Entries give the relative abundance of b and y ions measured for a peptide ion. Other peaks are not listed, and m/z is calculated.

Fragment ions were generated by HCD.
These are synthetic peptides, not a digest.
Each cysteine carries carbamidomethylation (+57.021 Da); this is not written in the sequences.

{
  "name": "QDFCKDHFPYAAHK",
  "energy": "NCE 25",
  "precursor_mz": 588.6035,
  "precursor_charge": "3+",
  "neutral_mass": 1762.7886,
  "msms": {"147.113": [0.12, "y1"],"244.093": [0.08, "b2"],"284.172": [0.07, "y2"],"343.685": [0.27, "y6^2"],"355.209": [0.02, "y3"],"391.161": [0.05, "b3"],"417.219": [0.11, "y7^2"],"426.246": [0.04, "y4"],"466.190": [0.08, "b7^2"],"485.748": [0.03, "y8^2"],"539.724": [0.22, "b8^2"],"543.262": [0.04, "y9^2"],"589.309": [0.14, "y5"],"607.309": [0.03, "y10^2"],"686.362": [1.00, "y6"],"740.819": [0.03, "b12^2"],"760.859": [0.18, "y12^2"],"794.314": [0.01, "b6"],"809.349": [0.08, "b13^2"],"818.372": [0.14, "y13^2"],"833.430": [0.10, "y7"],"931.373": [0.05, "b7"],"1078.441": [0.03, "b8"]}
}

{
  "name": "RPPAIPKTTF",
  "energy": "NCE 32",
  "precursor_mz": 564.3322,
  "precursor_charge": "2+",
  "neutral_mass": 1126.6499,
  "msms": {"166.086": [0.15, "y1"],"267.134": [0.30, "y2"],"316.698": [0.02, "b6^2"],"368.182": [0.06, "y3"],"431.269": [0.29, "b8^2"],"481.793": [0.16, "b9^2"],"535.335": [1.00, "b5"],"593.329": [0.19, "y5"],"632.388": [0.04, "b6"],"760.483": [0.66, "b7"],"861.531": [0.16, "b8"],"971.556": [0.06, "y9"]}
}

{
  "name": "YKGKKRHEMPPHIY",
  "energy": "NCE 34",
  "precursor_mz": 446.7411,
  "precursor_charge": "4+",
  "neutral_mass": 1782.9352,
  "msms": {"182.081": [0.37, "y1"],"292.166": [0.12, "b2"],"295.165": [0.24, "y2"],"313.668": [0.18, "y5^2"],"343.198": [0.06, "b8^3"],"386.878": [0.48, "b9^3"],"419.229": [1.00, "b10^3"],"432.224": [0.19, "y3"],"449.772": [0.07, "b7^2"],"451.580": [0.25, "b11^3"],"497.266": [0.13, "b12^3"],"514.293": [0.10, "b8^2"],"529.277": [0.27, "y4"],"540.965": [0.15, "y13^3"],"579.814": [0.54, "b9^2"],"626.330": [0.87, "y5"],"628.340": [0.33, "b10^2"],"654.338": [0.03, "y10^2"],"676.866": [0.42, "b11^2"],"745.396": [0.13, "b12^2"],"746.896": [0.03, "y12^2"],"757.370": [0.01, "y6"],"1158.620": [0.01, "b9"]}
}

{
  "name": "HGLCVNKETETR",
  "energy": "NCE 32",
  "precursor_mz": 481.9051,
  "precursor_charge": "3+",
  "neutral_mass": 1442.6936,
  "msms": {"175.119": [0.13, "y1"],"195.088": [0.25, "b2"],"234.605": [0.07, "b4^2"],"276.167": [0.61, "y2"],"308.172": [0.18, "b3"],"382.201": [0.12, "y6^2"],"405.209": [0.13, "y3"],"439.222": [0.06, "y7^2"],"468.202": [0.59, "b4"],"469.729": [0.13, "b8^2"],"488.757": [0.01, "y8^2"],"506.257": [0.95, "y4"],"520.253": [0.02, "b9^2"],"567.271": [0.41, "b5"],"568.772": [0.12, "y9^2"],"584.774": [0.03, "b10^2"],"625.314": [0.06, "y10^2"],"635.299": [1.00, "y5"],"653.825": [0.27, "y11^2"],"681.314": [0.25, "b6"],"763.394": [0.28, "y6"],"809.409": [0.04, "b7"],"877.437": [0.20, "y7"],"976.506": [0.06, "y8"],"1136.536": [0.03, "y9"]}
}

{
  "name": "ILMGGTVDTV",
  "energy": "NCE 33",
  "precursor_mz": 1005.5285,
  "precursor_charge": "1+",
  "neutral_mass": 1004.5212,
  "msms": {"219.134": [0.14, "y2"],"227.175": [1.00, "b2"],"334.161": [0.08, "y3"],"358.216": [0.10, "b3"],"472.259": [0.07, "b5"],"534.277": [0.05, "y5"],"573.307": [0.20, "b6"],"672.375": [0.06, "b7"],"779.360": [0.09, "y8"],"787.402": [0.07, "b8"]}
}

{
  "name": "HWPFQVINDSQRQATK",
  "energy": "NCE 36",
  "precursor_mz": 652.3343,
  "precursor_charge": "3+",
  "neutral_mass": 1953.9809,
  "msms": {"147.113": [0.17, "y1"],"248.160": [0.10, "y2"],"284.637": [0.03, "b4^2"],"319.198": [0.03, "y3"],"324.146": [1.00, "b2"],"409.728": [0.03, "y7^2"],"421.198": [0.03, "b3"],"568.267": [0.13, "b4"],"580.805": [0.04, "y10^2"],"603.357": [0.03, "y5"],"630.339": [0.04, "y11^2"],"694.368": [0.04, "y12^2"],"696.325": [0.22, "b5"],"767.902": [0.09, "y13^2"],"795.394": [0.11, "b6"],"816.429": [0.26, "y14^2"],"818.448": [0.26, "y7"],"933.475": [0.15, "y8"],"1047.518": [0.50, "y9"],"1160.602": [0.35, "y10"],"1259.670": [0.21, "y11"],"1387.729": [0.03, "y12"]}
}